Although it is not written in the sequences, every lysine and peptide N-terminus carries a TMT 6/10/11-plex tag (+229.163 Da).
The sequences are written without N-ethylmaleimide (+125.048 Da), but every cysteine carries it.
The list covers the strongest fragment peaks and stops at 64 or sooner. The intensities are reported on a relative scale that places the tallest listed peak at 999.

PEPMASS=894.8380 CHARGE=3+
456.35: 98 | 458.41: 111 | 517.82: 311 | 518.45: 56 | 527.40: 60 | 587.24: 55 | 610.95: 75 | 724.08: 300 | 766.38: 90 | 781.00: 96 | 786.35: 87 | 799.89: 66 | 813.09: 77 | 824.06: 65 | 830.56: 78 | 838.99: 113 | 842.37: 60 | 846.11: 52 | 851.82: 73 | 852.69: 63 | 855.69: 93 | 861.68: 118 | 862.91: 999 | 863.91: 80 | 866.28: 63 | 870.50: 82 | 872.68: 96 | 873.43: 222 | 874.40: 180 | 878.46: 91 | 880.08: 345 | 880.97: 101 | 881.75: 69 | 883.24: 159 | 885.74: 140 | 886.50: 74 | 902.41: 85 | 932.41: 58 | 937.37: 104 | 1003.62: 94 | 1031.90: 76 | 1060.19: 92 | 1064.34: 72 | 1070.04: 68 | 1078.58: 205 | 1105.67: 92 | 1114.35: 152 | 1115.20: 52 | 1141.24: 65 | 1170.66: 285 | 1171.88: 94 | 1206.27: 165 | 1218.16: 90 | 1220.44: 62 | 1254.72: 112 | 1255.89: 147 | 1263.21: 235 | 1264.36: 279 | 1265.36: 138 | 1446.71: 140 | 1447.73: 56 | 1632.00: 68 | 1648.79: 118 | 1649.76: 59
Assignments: {"1220.44": "y8", "610.95": "y8 2+", "1446.71": "y10 +PE", "724.08": "y10 2+", "873.43": "y13 2+ +PTT", "902.41": "y14 2+ +G", "1078.58": "y18 2+", "1114.35": "y19 2+ +A", "1170.66": "y20 2+ +I", "781.00": "y20 3+", "456.35": "b2 +II", "527.40": "b3 +A", "766.38": "b6 +E(-18.01)GA", "880.08": "b7 +N", "937.37": "b8 +G", "1003.62": "b16 2+", "1060.19": "b17 2+ +I", "1254.72": "b20 2+ +FLE", "517.82": "y6 2+ or b9 2+", "1648.79": "y12 or b15", "880.97": "b7 M+1", "1447.73": "y10 M+1"}
Top candidate: IIAE(-18.01)GANGPTTPEADKIFLER (0.85)
Calculated mass: 2681.4794 Da; Error: +4.8 ppm; Intensity explained: 39%; Bond coverage: 11 of 20; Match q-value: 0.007; Source protein: Glutamate dehydrogenase 1, mitochondrial (Glud1, P26443); Location: 400-420; Observed mass: 2681.492 Da; Order not shown by the fragments: E4-A6, P9-T11, P12-E13, A14-K16, F18-E20

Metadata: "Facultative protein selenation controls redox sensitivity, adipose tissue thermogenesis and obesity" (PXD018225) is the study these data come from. The sample derives from Mus musculus. Digestion of the proteins employed trypsin. Instrument: LTQ Orbitrap Velos; fragmentation: CID. MS2 resolution: low (0.5 m/z tolerance).